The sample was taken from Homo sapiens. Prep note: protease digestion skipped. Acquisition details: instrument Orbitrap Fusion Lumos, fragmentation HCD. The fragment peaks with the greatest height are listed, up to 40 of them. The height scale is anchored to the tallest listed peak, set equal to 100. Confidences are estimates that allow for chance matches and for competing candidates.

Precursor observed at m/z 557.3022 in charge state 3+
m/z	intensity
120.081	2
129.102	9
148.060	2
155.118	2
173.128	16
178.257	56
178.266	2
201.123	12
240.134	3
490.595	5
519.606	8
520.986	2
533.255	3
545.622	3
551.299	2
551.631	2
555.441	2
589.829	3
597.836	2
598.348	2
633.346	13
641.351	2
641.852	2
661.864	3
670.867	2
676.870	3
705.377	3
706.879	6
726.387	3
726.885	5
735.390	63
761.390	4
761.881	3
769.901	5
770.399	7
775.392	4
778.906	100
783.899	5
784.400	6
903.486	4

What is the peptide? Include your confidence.
LSGFSFKKNKKEAGE, 0.99

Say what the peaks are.
778.906: y14^2
735.390: y13^2
173.128: a2
633.346: y11^2
201.123: b2
519.606: y14^3
770.399: y14-NH3^2
706.879: y12^2
769.901: y14-H2O^2
490.595: y13^3
726.885: y13-H2O^2 M+1
775.392: y7
903.486: y8
589.829: y10^2
726.387: y13-H2O^2
533.255: y5
240.134: b3-H2O
148.060: y1
120.081: immonium F
551.631: precursor-NH3^3
551.299: precursor-H2O^3